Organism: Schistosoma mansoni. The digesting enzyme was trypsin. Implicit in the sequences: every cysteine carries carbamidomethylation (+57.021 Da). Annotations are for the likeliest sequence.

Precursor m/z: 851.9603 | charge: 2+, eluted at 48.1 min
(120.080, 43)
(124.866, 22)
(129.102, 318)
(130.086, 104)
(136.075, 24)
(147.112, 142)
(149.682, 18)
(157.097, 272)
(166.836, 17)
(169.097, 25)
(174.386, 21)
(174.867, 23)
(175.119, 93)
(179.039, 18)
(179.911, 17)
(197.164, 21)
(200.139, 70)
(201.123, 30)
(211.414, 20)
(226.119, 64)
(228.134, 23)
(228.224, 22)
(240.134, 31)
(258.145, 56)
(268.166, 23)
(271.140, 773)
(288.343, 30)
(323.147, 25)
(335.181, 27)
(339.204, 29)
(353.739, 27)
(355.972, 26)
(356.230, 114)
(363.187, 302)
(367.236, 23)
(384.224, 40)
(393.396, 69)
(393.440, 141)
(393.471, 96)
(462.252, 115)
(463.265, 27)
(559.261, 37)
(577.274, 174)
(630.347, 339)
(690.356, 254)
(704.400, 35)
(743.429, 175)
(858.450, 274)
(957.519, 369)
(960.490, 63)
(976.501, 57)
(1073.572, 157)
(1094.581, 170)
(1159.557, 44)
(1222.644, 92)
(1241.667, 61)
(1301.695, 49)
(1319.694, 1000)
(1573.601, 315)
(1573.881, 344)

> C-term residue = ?
That is lysine (K).

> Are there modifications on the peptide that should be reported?
None to report.

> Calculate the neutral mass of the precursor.
The expression (m/z − 1.00728) × 2 evaluates to 1701.906 Da.

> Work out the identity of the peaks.
y13 = 1319.69, b3 = 271.14, y9 = 957.52, y6 = 630.35, a2 = 129.10, y3 = 363.19, y8 = 858.45, b2 = 157.10, y7 = 743.43, int(PGAHVD) = 577.27, y10 = 1094.58, b11 = 1073.57, y1 = 147.11, y4 = 462.25, a4 = 356.23, y1-NH3 = 130.09, y12 = 1222.64, int(NL-CO) = 200.14, int(PGA) = 226.12, b10 = 960.49, b13 = 1241.67, y2-H2O = 258.15, y13-H2O = 1301.70, b4 = 384.22, int(LPGA) = 339.20, b5-H2O = 463.27, int(PA) = 169.10, int(NL) = 228.13, int(LPG) = 268.17

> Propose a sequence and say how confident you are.
1) GVNLPGAHVDLPAVSEK, 0.99

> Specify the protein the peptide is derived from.
Pyruvate kinase (A0A3Q0KH21), residues 220 to 236.

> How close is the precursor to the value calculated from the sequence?
theoretical_mz=851.9598; error=+0.6 ppm.